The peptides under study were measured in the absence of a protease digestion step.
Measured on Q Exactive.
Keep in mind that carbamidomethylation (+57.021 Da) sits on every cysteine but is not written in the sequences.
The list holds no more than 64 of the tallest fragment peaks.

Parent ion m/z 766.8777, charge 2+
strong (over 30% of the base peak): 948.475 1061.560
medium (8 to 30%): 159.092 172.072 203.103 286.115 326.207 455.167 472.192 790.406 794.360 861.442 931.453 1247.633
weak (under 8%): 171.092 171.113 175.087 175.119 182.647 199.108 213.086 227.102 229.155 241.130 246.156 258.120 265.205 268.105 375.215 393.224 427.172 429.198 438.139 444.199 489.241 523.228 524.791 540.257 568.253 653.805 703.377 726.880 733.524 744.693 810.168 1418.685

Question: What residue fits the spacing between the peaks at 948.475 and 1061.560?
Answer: The step is 113.085; leucine or isoleucine (L/I) has residue mass 113.084 and matches it.

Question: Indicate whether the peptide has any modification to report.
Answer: No, nothing to report.

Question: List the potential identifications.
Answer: NGNWISASTINEAR
How sure: firm, 99%

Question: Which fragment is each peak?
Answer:
159.092  W immonium
172.072  b2+
175.119  y1+
246.156  y2+
258.120  a3+
268.105  b3-H2O+
286.115  b3+
444.199  a4+
455.167  b4-NH3+
472.192  b4+
489.241  y4+
568.253  b5-NH3+
703.377  y6+
790.406  y7+
861.442  y8+
931.453  y9-NH3+
948.475  y9+
1061.560  y10+
1247.633  y11+